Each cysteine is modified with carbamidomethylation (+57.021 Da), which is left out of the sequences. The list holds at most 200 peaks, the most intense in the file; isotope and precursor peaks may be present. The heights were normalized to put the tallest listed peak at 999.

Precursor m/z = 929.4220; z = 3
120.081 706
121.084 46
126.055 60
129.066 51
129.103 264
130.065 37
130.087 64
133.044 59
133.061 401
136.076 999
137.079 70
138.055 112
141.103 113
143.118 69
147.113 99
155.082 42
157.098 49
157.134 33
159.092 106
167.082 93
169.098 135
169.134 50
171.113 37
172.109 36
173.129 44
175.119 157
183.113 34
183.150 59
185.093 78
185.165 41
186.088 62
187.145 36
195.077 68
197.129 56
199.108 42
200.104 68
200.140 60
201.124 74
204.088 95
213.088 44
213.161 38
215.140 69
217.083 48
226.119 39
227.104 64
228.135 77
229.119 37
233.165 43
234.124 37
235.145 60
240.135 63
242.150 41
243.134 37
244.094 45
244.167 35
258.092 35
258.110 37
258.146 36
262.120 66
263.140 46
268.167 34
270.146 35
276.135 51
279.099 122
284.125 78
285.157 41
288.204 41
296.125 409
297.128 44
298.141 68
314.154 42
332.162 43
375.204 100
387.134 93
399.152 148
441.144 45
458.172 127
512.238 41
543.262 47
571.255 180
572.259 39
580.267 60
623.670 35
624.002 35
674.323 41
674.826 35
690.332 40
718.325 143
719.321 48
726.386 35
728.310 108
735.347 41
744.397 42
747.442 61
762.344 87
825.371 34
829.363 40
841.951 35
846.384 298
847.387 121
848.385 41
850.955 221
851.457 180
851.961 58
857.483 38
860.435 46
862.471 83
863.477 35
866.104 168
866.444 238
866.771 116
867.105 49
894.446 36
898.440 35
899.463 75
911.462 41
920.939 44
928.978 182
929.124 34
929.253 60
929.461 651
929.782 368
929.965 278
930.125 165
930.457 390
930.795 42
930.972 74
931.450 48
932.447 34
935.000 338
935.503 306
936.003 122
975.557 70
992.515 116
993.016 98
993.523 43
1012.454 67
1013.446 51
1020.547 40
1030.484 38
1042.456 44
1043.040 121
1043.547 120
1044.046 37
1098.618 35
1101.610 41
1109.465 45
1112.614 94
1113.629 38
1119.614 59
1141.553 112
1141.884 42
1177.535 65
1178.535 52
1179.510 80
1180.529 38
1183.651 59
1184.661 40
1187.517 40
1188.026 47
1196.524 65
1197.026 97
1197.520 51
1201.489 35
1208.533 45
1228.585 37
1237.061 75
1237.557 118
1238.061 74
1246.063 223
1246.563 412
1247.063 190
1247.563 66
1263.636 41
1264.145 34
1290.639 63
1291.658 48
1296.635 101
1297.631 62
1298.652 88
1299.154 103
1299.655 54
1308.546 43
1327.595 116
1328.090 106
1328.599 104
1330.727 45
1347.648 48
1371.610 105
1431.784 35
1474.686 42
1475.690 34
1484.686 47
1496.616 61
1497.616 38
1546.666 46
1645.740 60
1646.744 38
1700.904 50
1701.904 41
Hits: {"CPEALFQPSFLGMESCGIHETVYN": "99%"}
Mods: only the fixed ones
Elemental formula: C122H180N30O39S3
Calculated mass: 2785.2186 Da
Precursor error: +9.2 ppm
Cleavages seen: 15 of 23
Precursor neutral mass: 2785.244 Da
Specificity: one end was not made by the enzyme
Fragment assignments: [(136.08, "immonium Y"), (120.08, "immonium F"), (1246.56, "b22++ isotope"), (296.13, "y2+"), (133.06, "y1+"), (846.38, "b7+"), (1246.06, "b22++"), (1247.06, "b22++ 2nd isotope"), (571.26, "b5+"), (718.33, "b6+"), (458.17, "b4+"), (279.10, "y2-NH3+"), (847.39, "b7+ isotope"), (1237.56, "b22-H2O++ isotope"), (1327.60, "b23++"), (1328.09, "b23++ isotope"), (1328.60, "b23++ 2nd isotope"), (1197.03, "b21++ isotope"), (167.08, "int PS-H2O"), (387.13, "b3+"), (762.34, "y6+"), (1179.51, "y10+"), (185.09, "int PS"), (1237.06, "b22-H2O++"), (201.12, "int TV"), (1238.06, "b22-H2O++ 2nd isotope"), (137.08, "immonium Y isotope"), (143.12, "int LG-CO"), (298.14, "int PEA"), (1012.45, "b9-H2O+"), (1247.56, "b22++ 3rd isotope"), (1177.54, "b10+"), (1196.52, "b21++"), (227.10, "int PE"), (1496.62, "y13+"), (235.15, "int VY-CO"), (133.04, "a1+"), (1178.54, "b10+ isotope"), (1197.52, "b21++ 2nd isotope"), (276.14, "int FQ"), (157.10, "int PS-CO"), (217.08, "int ES"), (719.32, "b6+ isotope"), (1347.65, "b12+"), (1188.03, "b21-H2O++ isotope"), (543.26, "a5+"), (121.08, "immonium F isotope"), (263.14, "int VY"), (297.13, "y2+ isotope"), (173.13, "int TV-CO"), (332.16, "int PSF"), (1308.55, "y11+"), (199.11, "int PE-CO"), (848.39, "b7+ 2nd isotope"), (829.36, "b7-NH3+"), (1187.52, "b21-H2O++"), (690.33, "a6+"), (572.26, "b5+ isotope"), (226.12, "int QP"), (1497.62, "y13+ isotope"), (171.11, "int LG"), (258.09, "b2+"), (183.11, "int TV-H2O")]

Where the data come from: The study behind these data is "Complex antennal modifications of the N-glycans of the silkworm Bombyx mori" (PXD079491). organism=Bombyx mori. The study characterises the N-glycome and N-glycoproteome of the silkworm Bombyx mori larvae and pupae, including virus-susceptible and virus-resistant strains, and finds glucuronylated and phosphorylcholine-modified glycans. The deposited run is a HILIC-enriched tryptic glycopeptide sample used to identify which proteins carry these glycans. The sample: extract: HILIC glycopeptide enrichment, trypsin in-solution digest. Digest: trypsin. The instrument was Q Exactive HF, and the fragmentation method was HCD.